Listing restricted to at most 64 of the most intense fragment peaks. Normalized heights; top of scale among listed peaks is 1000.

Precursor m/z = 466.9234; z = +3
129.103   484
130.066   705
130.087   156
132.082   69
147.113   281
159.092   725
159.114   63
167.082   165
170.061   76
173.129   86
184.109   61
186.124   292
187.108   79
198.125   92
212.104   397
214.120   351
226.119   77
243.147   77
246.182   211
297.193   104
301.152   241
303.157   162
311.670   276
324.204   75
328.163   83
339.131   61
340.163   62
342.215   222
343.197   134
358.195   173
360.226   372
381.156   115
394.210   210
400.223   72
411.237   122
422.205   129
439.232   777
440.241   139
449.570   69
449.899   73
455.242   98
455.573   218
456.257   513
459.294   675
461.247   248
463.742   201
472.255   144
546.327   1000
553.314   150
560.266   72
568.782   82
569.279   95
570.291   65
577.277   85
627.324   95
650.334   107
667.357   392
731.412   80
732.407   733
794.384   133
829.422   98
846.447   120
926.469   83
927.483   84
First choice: KNVNPNWSVNVK [confident]
Mods: none
Elemental formula: C62H99N19O18
Mass error: +4.9 ppm
Explained intensity: 74%
Bonds covered: 10 of 11
Order not fixed by the main ion series: K1-N2
Peak labels:
129.103   484 [y1-H2O]
130.066   705 [?]
130.087   156 [y1-NH3]
132.082   69 [?]
147.113   281 [y1]
159.092   725 [W immonium]
159.114   63 [int. SV-CO]
167.082   165 [?]
170.061   76 [?]
173.129   86 [?]
184.109   61 [int. NP-CO]
186.124   292 [int. NV-CO]
187.108   79 [int. SV]
198.125   92 [?]
212.104   397 [int. NP]
214.120   351 [int. NV]
226.119   77 [b2-NH3]
243.147   77 [b2]
246.182   211 [y2]
297.193   104 [?]
301.152   241 [int. SVN]
303.157   162 [?]
311.670   276 [?]
324.204   75 [b3-H2O]
328.163   83 [int. NVN]
339.131   61 [?]
340.163   62 [?]
342.215   222 [b3]
343.197   134 [y3-NH3]
358.195   173 [y6-NH3²⁺]
360.226   372 [y3]
381.156   115 [?]
394.210   210 [?]
400.223   72 [int. SVNV]
411.237   122 [?]
422.205   129 [?]
439.232   777 [b4-NH3]
440.241   139 [?]
449.570   69 [?]
449.899   73 [?]
455.242   98 [?]
455.573   218 [?]
456.257   513 [b4]
459.294   675 [y4]
461.247   248 [prec-NH3³⁺]
463.742   201 [y8-NH3²⁺]
472.255   144 [y8²⁺]
546.327   1000 [y5]
553.314   150 [b5]
560.266   72 [?]
568.782   82 [b10-NH3²⁺]
569.279   95 [b10-NH3²⁺ 13C]
570.291   65 [?]
577.277   85 [?]
627.324   95 [y11-NH3²⁺]
650.334   107 [b6-NH3]
667.357   392 [b6]
731.412   80 [?]
732.407   733 [y6]
794.384   133 [?]
829.422   98 [y7-NH3]
846.447   120 [y7]
926.469   83 [y8-NH3]
927.483   84 [?]

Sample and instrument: Origin (species): Homo sapiens. Method used for fragmentation: HCD.